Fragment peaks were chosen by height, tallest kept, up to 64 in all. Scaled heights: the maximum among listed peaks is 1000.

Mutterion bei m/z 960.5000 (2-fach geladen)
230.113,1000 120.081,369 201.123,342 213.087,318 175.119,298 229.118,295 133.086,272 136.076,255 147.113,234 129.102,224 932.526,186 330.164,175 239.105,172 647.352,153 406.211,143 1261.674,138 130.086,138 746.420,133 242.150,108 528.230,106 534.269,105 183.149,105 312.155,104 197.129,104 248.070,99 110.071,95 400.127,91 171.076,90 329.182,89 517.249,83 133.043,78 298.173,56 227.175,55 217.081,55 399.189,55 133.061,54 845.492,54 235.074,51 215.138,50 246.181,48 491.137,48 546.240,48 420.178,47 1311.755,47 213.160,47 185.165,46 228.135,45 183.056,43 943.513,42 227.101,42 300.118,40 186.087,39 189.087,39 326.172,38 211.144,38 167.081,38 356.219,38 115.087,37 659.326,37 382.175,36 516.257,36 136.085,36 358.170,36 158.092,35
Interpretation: DLTSELDTLSVVLQC(cam)VK
ID confidence: 99%
Mods: carbamidomethylation on C15 | Molecular formula: C82H142N20O30S | Theoretical neutral mass: 1918.9921 Da | Intensity explained: 39% | Backbone bonds with an ion: 12 of 16 | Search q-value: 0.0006
Peak identities: a(2) at 201.123, b(2) at 229.118, y(1) at 147.113, y(1)-H2O at 129.102, y(8) at 932.526, b(3) at 330.164, y(5) at 647.352, y(3) at 406.211, y(11) at 1261.674, y(1)-NH3 at 130.086, y(6) at 746.420, b(5)-H2O at 528.230, y(4) at 534.269, b(3)-H2O at 312.155, y(4)-NH3 at 517.249, imm(C(cam)) at 133.043, b(4)-H2O at 399.189, y(7) at 845.492, y(2) at 246.181, b(5) at 546.240, b(6) at 659.326, y(4)-H2O at 516.257

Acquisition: Species listed for the study: Spodoptera frugiperda and Trichoplusia ni. Conditions of this sample: strain: Sf21; material: cells; extract: tryptic peptides, high pH reversed-phase prefractionated; method: MaxQuant Andromeda peak list, HCD FTMS. Protein digestion was performed with trypsin. Fragments with a clear isotope pattern were recalculated as singly charged ions.